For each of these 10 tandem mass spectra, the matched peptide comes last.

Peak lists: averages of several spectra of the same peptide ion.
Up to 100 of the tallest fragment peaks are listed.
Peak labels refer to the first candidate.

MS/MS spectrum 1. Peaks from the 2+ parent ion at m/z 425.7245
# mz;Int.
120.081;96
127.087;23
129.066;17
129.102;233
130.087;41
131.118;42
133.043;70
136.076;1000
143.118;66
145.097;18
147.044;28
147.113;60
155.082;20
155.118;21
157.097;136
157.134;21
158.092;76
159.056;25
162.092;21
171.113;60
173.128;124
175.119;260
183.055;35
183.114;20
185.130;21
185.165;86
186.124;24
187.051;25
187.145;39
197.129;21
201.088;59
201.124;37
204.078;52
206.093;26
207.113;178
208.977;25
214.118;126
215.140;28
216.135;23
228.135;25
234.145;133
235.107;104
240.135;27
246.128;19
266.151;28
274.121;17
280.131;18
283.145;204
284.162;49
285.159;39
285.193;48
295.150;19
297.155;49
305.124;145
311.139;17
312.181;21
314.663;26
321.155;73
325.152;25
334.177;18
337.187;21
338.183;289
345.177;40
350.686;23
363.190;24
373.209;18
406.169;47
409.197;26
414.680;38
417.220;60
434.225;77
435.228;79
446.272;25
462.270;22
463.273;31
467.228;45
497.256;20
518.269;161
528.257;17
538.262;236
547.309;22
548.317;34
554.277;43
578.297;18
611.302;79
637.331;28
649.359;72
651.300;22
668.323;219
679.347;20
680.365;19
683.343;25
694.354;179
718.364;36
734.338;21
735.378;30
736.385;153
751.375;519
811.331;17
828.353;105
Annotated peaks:
| m/z | ion |
|---|---|
| 175.119 | y1 |
| 338.183 | y2 |
| 467.228 | y3 |
| 538.262 | y4 |
| 637.331 | y5 |
| 694.354 | y6 |
| 751.375 | y7 |
| 157.097 | b2 |
| 214.118 | b3 |
| 158.092 | y1-NH3 |
| 321.155 | y2-NH3 |
| 129.102 | a2 |
| 186.124 | a3 |
| 143.118 | int(VA-CO) |
| 171.113 | int(VA) |
| 201.088 | int(AE) |
| 228.135 | int(GVA) |
| 285.159 | int(GGVA) |
| 136.076 | Y immonium |
Suggested sequence: VGGVAEYR (prob. 99%)
Modifications: none | Molecular formula: C37H59N11O12 | Species: Escherichia coli

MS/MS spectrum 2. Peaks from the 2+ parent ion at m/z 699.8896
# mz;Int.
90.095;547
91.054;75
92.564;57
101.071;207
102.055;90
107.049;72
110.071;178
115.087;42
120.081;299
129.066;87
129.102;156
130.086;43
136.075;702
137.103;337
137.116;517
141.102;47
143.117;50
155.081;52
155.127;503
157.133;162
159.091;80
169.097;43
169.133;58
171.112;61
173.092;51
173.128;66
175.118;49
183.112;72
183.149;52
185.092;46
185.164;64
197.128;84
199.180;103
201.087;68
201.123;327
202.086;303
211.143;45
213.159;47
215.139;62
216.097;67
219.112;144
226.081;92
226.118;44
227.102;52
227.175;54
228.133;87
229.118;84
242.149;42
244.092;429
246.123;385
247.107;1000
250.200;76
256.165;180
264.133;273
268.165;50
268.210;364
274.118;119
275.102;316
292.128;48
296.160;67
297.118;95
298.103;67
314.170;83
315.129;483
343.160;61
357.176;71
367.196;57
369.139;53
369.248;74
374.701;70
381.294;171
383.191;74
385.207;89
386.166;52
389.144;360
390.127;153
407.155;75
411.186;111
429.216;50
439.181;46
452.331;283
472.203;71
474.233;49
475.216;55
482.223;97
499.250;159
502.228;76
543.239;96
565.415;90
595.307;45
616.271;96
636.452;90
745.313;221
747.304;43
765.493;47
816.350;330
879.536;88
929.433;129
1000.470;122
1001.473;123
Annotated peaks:
| m/z | ion |
|---|---|
| 155.127 | y1 |
| 268.210 | y2 |
| 381.294 | y3 |
| 452.331 | y4 |
| 565.415 | y5 |
| 636.452 | y6 |
| 765.493 | y7 |
| 879.536 | y8 |
| 292.128 | b2 |
| 407.155 | b3 |
| 137.116 | y1-H2O |
| 250.200 | y2-H2O |
| 274.118 | b2-H2O |
| 275.102 | b2-NH3 |
| 389.144 | b3-H2O |
| 390.127 | b3-NH3 |
| 502.228 | b4-H2O |
| 616.271 | b5-H2O |
| 745.313 | b6-H2O |
| 816.350 | b7-H2O |
| 929.433 | b8-H2O |
| 1000.470 | b9-H2O |
| 101.071 | a1 |
| 264.133 | a2 |
| 256.165 | int(AIA) |
| 296.160 | int(EAI-H2O) |
| 297.118 | int(NEA-H2O) |
| 314.170 | int(EAI) |
| 315.129 | int(NEA) |
| 343.160 | int(DIN) |
| 357.176 | int(INE) |
| 369.248 | int(AIAL) |
| 385.207 | int(EAIA) |
| 472.203 | int(DINE) |
| 102.055 | E immonium |
| 136.075 | Y immonium |
| 1001.473 | b9-H2O+i |
Suggested sequence: QYDINEAIALLK[Label:13C(6)15N(2)] (prob. 99%)
Modifications: a heavy SILAC label on K12 | Molecular formula: C57[13C]6H103N13[15N]2O20 | Species: Escherichia coli

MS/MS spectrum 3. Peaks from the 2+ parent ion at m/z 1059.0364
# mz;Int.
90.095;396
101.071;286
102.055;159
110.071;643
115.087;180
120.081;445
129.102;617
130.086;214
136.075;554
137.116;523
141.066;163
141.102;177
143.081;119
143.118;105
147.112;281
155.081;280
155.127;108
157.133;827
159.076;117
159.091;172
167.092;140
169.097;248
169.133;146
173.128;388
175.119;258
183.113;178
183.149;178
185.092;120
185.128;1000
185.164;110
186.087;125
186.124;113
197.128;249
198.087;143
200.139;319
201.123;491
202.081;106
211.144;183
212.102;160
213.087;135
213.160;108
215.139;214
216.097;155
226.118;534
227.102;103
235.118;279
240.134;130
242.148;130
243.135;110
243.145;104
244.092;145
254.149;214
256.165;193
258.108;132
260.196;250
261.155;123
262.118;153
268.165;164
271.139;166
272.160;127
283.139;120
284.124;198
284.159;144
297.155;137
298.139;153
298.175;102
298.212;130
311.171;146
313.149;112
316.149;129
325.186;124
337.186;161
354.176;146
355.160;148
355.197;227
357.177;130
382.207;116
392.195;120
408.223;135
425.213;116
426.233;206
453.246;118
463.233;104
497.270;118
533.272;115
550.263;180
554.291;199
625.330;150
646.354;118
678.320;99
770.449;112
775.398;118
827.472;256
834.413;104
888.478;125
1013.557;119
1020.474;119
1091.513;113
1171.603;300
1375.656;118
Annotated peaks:
| m/z | ion |
|---|---|
| 147.112 | y1 |
| 261.155 | y2 |
| 392.195 | y3 |
| 463.233 | y4 |
| 550.263 | y5 |
| 678.320 | y6 |
| 834.413 | y8 |
| 1020.474 | y10 |
| 1091.513 | y11 |
| 1375.656 | y15 |
| 201.123 | b2 |
| 272.160 | b3 |
| 129.102 | y1-H2O |
| 130.086 | y1-NH3 |
| 243.145 | y2-H2O |
| 183.113 | b2-H2O |
| 254.149 | b3-H2O |
| 355.197 | b4-H2O |
| 426.233 | b5-H2O |
| 497.270 | b6-H2O |
| 554.291 | b7-H2O |
| 625.330 | b8-H2O |
| 173.128 | a2 |
| 101.071 | Q immonium |
Suggested sequence: SLATAAGAVAGGVAGQ[Deamidated]GVQSAMNK (prob. 99%)
Modifications: deamidation on Q16 | Molecular formula: C87H149N27O32S | Species: Escherichia coli

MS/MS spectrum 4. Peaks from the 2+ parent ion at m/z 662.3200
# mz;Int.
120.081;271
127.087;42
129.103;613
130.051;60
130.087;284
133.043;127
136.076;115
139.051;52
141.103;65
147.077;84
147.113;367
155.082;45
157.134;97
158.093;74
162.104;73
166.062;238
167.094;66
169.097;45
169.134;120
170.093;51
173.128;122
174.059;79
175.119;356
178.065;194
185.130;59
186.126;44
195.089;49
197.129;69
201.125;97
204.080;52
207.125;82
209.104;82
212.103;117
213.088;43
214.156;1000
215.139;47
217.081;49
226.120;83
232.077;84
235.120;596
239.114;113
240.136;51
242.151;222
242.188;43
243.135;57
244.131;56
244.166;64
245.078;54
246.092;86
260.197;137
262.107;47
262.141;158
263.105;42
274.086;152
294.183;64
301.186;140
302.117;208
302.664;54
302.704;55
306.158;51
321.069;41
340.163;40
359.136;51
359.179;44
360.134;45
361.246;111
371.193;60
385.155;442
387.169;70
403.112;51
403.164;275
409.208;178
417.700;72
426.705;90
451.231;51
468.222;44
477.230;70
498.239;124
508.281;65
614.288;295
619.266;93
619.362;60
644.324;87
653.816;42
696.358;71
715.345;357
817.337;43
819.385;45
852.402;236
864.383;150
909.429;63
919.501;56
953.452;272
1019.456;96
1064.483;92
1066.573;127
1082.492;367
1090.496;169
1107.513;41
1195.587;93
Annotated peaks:
| m/z | ion |
|---|---|
| 175.119 | y1 |
| 451.231 | y3 |
| 715.345 | y5 |
| 852.402 | y6 |
| 426.705 | y6(2+) |
| 953.452 | y7 |
| 477.230 | y7(2+) |
| 1082.492 | y8 |
| 1195.587 | y9 |
| 242.151 | b2 |
| 371.193 | b3 |
| 158.093 | y1-NH3 |
| 417.700 | y6-H2O(2+) |
| 468.222 | y7-H2O(2+) |
| 1064.483 | y8-H2O |
| 214.156 | a2 |
| 340.163 | int(THT) |
| 120.081 | F immonium |
| 136.076 | Y immonium |
Suggested sequence: [Carbamidomethyl]-ALETHTYFER (prob. 99%)
Modifications: carbamidomethylation on the N-terminus | Molecular formula: C59H86N16O19

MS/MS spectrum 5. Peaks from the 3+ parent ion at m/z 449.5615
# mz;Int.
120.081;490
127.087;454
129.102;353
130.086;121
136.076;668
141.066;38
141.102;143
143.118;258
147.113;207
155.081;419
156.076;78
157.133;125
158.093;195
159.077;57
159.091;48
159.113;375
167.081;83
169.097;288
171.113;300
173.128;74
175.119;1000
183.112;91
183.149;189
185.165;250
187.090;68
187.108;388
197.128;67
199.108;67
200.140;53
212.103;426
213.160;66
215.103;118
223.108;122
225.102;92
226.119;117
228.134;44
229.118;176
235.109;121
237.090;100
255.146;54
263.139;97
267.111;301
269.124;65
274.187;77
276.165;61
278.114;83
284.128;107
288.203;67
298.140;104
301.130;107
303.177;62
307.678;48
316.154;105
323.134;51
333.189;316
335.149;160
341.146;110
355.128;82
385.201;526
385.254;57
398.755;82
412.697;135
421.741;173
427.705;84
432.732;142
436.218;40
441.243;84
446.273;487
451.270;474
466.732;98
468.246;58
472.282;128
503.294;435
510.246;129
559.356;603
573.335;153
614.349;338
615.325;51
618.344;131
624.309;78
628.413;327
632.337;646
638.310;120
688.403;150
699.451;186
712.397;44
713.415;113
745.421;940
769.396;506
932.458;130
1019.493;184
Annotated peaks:
| m/z | ion |
|---|---|
| 175.119 | y1 |
| 303.177 | y2 |
| 503.294 | y4 |
| 632.337 | y5 |
| 769.396 | y6 |
| 385.201 | y6(2+) |
| 932.458 | y7 |
| 466.732 | y7(2+) |
| 1019.493 | y8 |
| 510.246 | y8(2+) |
| 624.309 | y10(2+) |
| 215.103 | b2 |
| 158.093 | y1-NH3 |
| 187.108 | a2 |
| 298.140 | int(DLS-H2O) |
| 316.154 | int(DLS) |
| 136.076 | Y immonium |
Suggested sequence: VDLSYHESLQR (prob. 99%)
Modifications: none | Molecular formula: C58H91N17O20 | Species: Escherichia coli

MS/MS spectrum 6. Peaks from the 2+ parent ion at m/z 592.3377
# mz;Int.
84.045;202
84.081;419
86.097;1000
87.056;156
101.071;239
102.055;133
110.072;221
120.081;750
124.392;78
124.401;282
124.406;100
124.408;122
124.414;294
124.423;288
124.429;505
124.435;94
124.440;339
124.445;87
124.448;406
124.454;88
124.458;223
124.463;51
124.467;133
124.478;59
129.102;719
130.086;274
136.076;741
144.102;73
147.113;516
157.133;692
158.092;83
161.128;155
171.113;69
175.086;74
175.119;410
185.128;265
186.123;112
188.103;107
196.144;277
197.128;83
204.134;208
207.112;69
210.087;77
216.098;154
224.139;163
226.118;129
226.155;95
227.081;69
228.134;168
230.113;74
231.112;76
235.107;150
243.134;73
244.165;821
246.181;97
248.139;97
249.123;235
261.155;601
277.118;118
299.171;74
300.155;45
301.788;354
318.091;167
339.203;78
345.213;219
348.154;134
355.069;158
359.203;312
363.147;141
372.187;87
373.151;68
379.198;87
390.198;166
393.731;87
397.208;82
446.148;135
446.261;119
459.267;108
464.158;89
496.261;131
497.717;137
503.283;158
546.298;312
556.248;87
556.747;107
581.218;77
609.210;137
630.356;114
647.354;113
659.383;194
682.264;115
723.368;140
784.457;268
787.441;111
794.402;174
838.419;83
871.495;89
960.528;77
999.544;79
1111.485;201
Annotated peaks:
| m/z | ion |
|---|---|
| 147.113 | y1 |
| 345.213 | y3 |
| 446.261 | y4 |
| 784.457 | y7 |
| 999.544 | y9 |
| 185.128 | b2 |
| 299.171 | b3 |
| 129.102 | y1-H2O |
| 130.086 | y1-NH3 |
| 157.133 | a2 |
| 84.045 | Q-NH3 immonium |
| 84.081 | K-NH3 immonium |
| 86.097 | L/I immonium |
| 87.056 | N immonium |
| 101.071 | Q immonium |
Suggested sequence: ALNTPQITPTK (prob. 95%)
Modifications: none | Molecular formula: C52H90N14O17 | Species: Escherichia coli

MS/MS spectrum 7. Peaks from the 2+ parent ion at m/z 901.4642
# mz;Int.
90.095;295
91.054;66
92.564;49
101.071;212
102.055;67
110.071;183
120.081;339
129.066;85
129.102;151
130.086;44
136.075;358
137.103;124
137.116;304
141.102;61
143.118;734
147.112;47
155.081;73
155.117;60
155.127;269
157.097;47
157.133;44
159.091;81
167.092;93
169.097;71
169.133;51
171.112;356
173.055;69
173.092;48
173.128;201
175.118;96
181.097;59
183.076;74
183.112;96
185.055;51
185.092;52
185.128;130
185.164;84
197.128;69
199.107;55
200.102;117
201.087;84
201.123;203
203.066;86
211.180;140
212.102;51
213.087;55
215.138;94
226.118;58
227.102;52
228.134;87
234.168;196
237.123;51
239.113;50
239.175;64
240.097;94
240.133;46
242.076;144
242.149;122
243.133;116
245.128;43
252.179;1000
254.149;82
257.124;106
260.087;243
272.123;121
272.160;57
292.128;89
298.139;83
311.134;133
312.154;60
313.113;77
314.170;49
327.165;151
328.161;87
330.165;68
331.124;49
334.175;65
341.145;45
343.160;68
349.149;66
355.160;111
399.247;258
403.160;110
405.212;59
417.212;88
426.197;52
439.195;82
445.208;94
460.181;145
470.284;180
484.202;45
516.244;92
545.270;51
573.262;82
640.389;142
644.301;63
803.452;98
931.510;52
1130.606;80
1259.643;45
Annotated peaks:
| m/z | ion |
|---|---|
| 155.127 | y1 |
| 252.179 | y2 |
| 399.247 | y3 |
| 470.284 | y4 |
| 640.389 | y6 |
| 803.452 | y7 |
| 931.510 | y8 |
| 1130.606 | y10 |
| 1259.643 | y11 |
| 171.112 | b2 |
| 228.134 | b3 |
| 343.160 | b4 |
| 137.116 | y1-H2O |
| 234.168 | y2-H2O |
| 143.118 | a2 |
| 242.076 | int(GDS-H2O) |
| 242.149 | int(GIA) |
| 260.087 | int(GDS) |
| 272.123 | int(VGD) |
| 312.154 | int(SLE-H2O) |
| 314.170 | int(LEA) |
| 328.161 | int(AQQ) |
| 330.165 | int(SLE) |
| 334.175 | int(YGI) |
| 349.149 | int(QYG) |
| 405.212 | int(YGIA) |
| 101.071 | Q immonium |
| 102.055 | E immonium |
| 120.081 | F immonium |
| 136.075 | Y immonium |
Suggested sequence: AVGDSLEAQQYGIAFPK[Label:13C(6)15N(2)] (prob. 99%)
Modifications: a heavy SILAC label on K17 | Molecular formula: C75[13C]6H124N18[15N]2O26 | Species: Escherichia coli

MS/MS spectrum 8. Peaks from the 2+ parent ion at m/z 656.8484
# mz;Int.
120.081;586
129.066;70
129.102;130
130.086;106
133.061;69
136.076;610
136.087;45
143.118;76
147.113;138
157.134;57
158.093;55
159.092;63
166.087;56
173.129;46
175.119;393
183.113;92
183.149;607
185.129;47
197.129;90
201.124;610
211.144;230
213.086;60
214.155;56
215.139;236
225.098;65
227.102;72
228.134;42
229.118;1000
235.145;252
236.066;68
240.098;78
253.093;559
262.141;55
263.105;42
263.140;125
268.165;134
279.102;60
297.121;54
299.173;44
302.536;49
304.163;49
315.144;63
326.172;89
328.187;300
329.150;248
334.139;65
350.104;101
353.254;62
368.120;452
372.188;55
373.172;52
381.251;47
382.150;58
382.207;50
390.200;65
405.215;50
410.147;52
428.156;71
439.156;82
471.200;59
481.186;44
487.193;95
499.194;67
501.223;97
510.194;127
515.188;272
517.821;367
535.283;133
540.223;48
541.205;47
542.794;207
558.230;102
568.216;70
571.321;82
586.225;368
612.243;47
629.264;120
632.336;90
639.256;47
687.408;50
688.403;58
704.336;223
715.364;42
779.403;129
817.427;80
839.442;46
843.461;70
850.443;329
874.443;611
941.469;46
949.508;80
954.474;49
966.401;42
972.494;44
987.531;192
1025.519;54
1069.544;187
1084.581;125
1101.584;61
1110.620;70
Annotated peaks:
| m/z | ion |
|---|---|
| 147.113 | y1 |
| 262.141 | y2 |
| 390.200 | y3 |
| 704.336 | y5 |
| 817.427 | y6 |
| 874.443 | y7 |
| 987.531 | y8 |
| 1084.581 | y9 |
| 542.794 | y9(2+) |
| 229.118 | b2 |
| 326.172 | b3 |
| 129.102 | y1-H2O |
| 130.086 | y1-NH3 |
| 372.188 | y3-H2O |
| 373.172 | y3-NH3 |
| 201.124 | a2 |
| 268.165 | int(PLG) |
| 381.251 | int(PLGL) |
| 558.230 | int(WQQD) |
| 159.092 | W immonium |
Suggested sequence: LDPLGLWQQDK (prob. 99%)
Modifications: none | Molecular formula: C60H93N15O18 | Species: Escherichia coli

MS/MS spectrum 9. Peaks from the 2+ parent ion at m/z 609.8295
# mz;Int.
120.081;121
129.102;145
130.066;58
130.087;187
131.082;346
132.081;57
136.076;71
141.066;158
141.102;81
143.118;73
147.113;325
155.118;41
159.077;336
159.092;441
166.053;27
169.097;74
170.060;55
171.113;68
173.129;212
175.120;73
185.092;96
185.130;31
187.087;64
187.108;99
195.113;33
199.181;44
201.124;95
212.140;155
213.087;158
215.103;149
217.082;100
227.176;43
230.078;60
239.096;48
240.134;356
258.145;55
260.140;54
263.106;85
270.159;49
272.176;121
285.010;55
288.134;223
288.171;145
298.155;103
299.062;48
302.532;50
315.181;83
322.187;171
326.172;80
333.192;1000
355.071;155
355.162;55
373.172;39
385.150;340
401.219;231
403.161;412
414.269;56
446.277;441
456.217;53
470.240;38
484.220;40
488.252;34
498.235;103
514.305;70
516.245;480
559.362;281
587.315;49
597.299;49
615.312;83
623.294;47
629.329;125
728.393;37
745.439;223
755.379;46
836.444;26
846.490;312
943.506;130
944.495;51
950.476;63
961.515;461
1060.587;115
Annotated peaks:
| m/z | ion |
|---|---|
| 147.113 | y1 |
| 333.192 | y2 |
| 446.277 | y3 |
| 559.362 | y4 |
| 745.439 | y5 |
| 846.490 | y6 |
| 961.515 | y7 |
| 1060.587 | y8 |
| 159.077 | b2 |
| 258.145 | b3 |
| 373.172 | b4 |
| 129.102 | y1-H2O |
| 130.087 | y1-NH3 |
| 315.181 | y2-H2O |
| 943.506 | y7-H2O |
| 944.495 | y7-NH3 |
| 141.066 | b2-H2O |
| 240.134 | b3-H2O |
| 355.162 | b4-H2O |
| 755.379 | b7-H2O |
| 131.082 | a2 |
| 173.129 | int(TV-CO) |
| 187.108 | int(VD-CO) |
| 199.181 | int(LI-CO) |
| 201.124 | int(TV) |
| 215.103 | int(VD) |
| 217.082 | int(DT) |
| 227.176 | int(LI) |
| 260.140 | int(TW-CO) |
| 288.134 | int(TW) |
| 385.150 | int(DTW-H2O) |
| 401.219 | int(TWL) |
| 403.161 | int(DTW) |
| 514.305 | int(TWLI) |
| 516.245 | int(DTWL) |
| 159.092 | W immonium |
Suggested sequence: GTVDTWLIWK (prob. 99%)
Modifications: none | Molecular formula: C59H87N13O15 | Species: Escherichia coli

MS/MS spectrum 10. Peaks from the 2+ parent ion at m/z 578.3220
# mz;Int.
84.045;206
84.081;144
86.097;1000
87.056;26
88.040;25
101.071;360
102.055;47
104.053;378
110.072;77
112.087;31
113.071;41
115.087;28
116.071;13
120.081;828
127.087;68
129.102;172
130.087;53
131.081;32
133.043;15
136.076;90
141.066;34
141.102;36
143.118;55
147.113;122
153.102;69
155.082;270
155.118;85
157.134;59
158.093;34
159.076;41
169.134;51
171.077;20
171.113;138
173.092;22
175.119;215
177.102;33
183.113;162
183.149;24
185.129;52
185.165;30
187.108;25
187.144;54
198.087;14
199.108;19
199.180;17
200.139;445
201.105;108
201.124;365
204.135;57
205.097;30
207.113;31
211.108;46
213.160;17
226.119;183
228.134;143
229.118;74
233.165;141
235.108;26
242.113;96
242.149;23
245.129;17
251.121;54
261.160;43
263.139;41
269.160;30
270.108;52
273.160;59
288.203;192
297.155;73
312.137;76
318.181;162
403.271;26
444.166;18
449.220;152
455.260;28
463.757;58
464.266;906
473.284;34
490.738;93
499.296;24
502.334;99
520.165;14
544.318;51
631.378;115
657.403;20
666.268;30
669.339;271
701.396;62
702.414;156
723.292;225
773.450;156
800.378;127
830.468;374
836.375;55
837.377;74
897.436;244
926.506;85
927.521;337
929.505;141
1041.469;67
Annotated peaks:
| m/z | ion |
|---|---|
| 175.119 | y1 |
| 288.203 | y2 |
| 502.334 | y4 |
| 631.378 | y5 |
| 702.414 | y6 |
| 773.450 | y7 |
| 830.468 | y8 |
| 927.521 | y9 |
| 464.266 | y9(2+) |
| 229.118 | b2 |
| 158.093 | y1-NH3 |
| 455.260 | y9-H2O(2+) |
| 211.108 | b2-H2O |
| 102.055 | a1 |
| 201.124 | a2 |
| 226.119 | int(PGA) |
| 297.155 | int(PGAA) |
| 84.045 | E-H2O immonium |
| 86.097 | L/I immonium |
| 112.087 | R-NH3 immonium |
Suggested sequence: EVPGAAETILR (prob. 99%)
Modifications: none | Molecular formula: C50H86N14O17 | Species: Escherichia coli

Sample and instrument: The sample was obtained from Escherichia coli. The data were collected using HCD fragmentation.